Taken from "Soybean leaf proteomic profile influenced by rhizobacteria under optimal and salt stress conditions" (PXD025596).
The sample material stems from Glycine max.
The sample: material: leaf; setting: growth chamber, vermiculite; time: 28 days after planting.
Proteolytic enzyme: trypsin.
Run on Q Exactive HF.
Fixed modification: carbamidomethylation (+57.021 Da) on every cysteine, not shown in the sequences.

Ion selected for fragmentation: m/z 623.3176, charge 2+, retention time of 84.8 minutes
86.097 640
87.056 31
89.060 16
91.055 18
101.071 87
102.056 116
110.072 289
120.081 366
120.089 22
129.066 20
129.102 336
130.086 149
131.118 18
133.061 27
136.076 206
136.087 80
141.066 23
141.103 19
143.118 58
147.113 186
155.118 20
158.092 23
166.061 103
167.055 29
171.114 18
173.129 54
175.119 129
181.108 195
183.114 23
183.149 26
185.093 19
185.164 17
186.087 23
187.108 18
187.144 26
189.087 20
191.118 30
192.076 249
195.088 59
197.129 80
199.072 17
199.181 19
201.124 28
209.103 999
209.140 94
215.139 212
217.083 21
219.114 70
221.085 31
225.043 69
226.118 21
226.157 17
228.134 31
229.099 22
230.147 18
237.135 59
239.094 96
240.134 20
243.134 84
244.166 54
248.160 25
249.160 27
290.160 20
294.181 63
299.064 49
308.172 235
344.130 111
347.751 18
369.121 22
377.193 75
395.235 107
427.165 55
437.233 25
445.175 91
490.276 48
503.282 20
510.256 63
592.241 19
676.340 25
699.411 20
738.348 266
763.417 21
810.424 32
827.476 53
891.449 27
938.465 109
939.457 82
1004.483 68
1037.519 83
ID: AHVSLPMDTFK
P(correct): 99%
Bonds covered: 6 of 10 | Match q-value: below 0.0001 | Precursor neutral mass: 1244.621 Da | Residues whose order the peaks leave open: A1-H2, S4-L5, P6-M7, D8-T9
Peak annotations:
209.10 b2
86.10 Imm-L/I
120.08 Imm-F
129.10 y1-H2O
110.07 Imm-H
738.35 y6
308.17 b3
181.11 a2
147.11 y1
130.09 y1-NH3
344.13 int(PMD)
938.47 y8
209.14 int(HV-CO)
445.18 int(PMDT)
377.19 b4-H2O
294.18 y2
510.26 y4
237.14 int(HV)
173.13 int(SL-CO)
490.28 b5-H2O
201.12 int(SL)
183.11 int(SL-H2O)
229.10 int(PM)
217.08 int(DT)
189.09 int(DT-CO)
290.16 b3-H2O
592.24 int(PMDTF)
187.11 int(VS)
199.07 int(DT-H2O)